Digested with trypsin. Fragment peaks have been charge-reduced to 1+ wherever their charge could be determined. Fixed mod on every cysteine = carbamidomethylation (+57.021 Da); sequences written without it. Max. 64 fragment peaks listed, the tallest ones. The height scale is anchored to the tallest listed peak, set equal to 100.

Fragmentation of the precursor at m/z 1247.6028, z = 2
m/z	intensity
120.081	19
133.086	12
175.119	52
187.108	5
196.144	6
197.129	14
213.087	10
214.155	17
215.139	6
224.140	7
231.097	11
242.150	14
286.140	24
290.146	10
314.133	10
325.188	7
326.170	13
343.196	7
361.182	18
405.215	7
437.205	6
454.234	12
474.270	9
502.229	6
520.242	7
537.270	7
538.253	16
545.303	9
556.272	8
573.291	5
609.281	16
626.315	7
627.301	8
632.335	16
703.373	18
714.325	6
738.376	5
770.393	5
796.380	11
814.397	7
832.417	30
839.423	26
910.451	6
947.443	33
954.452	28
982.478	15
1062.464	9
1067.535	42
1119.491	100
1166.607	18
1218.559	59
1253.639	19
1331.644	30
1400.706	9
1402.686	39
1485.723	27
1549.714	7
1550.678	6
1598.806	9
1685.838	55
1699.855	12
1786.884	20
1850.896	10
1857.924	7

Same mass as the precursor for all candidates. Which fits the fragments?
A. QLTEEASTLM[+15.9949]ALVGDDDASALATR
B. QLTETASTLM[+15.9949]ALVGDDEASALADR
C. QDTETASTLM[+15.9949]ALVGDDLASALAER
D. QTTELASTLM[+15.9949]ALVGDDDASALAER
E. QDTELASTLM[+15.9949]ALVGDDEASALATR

Choice B (QLTETASTLM[+15.9949]ALVGDDEASALADR). Ion matches (b and y): 3 for A, 17 for B, 3 for C, 11 for D and 1 for E.

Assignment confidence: 0.99
Explained peaks: 1119.49 y11; 1218.56 y12; 175.12 y1; 1402.69 y14; 947.44 y9; 1331.64 y13; 1485.72 y15-64; 1786.88 y18-64; 361.18 y3; 703.37 y7; 214.16 a2; 632.34 y6; 242.15 b2; 197.13 int(LT-18); 326.17 b3-17; 1699.86 y17-64; 454.23 b4-18; 231.10 int(TE); 290.15 y2; 213.09 int(TE-18); 545.30 y5; 1598.81 y16-64; 1062.46 y10; 474.27 y4; 627.30 b6-17; 224.14 b2-18; 343.20 b3; 1857.92 y19-64; 814.40 b8-18; 325.19 b3-18; 626.32 b6-18; 1549.71 y15; 714.33 b7-17; 215.14 int(LT); 573.29 b5